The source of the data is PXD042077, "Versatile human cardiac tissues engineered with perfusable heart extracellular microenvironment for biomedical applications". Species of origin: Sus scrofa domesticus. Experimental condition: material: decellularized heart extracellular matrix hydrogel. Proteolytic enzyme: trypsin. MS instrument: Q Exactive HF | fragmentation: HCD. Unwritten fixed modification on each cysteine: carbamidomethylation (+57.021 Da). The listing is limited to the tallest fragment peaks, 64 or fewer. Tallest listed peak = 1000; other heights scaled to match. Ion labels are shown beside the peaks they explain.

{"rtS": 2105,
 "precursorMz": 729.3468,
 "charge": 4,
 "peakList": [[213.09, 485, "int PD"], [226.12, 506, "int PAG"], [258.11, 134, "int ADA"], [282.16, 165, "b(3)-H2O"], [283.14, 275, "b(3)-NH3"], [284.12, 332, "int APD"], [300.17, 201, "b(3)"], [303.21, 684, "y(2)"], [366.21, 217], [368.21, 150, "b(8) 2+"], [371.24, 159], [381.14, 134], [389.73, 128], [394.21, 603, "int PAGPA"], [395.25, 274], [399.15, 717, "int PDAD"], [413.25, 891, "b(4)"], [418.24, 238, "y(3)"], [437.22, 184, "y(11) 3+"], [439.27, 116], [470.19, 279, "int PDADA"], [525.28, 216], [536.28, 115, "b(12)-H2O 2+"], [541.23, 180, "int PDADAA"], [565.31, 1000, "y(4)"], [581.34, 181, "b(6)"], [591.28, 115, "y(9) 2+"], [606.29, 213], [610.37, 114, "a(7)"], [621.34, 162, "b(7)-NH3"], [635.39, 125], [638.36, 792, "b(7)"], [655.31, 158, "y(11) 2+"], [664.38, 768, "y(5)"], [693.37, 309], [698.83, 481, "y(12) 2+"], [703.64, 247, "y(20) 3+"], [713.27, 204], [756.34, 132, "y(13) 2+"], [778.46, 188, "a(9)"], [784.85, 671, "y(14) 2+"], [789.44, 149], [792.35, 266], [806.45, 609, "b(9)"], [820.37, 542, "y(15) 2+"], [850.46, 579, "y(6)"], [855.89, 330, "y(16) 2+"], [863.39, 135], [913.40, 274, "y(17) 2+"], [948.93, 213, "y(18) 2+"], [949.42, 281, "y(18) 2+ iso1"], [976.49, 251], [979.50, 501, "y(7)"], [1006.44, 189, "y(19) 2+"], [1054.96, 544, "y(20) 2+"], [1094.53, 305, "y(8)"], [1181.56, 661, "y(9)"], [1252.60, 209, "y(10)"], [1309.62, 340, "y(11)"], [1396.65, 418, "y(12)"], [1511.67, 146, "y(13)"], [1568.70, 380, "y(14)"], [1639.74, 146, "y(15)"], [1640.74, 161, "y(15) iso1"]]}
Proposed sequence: GNKIPAGPAPDADAAGDSGASDEWVFDRK - very high, 99%
PTMs: none
Theoretical neutral mass: 2913.3529 Da
Precursor mass error: +1.8 ppm
Intensity explained: 86%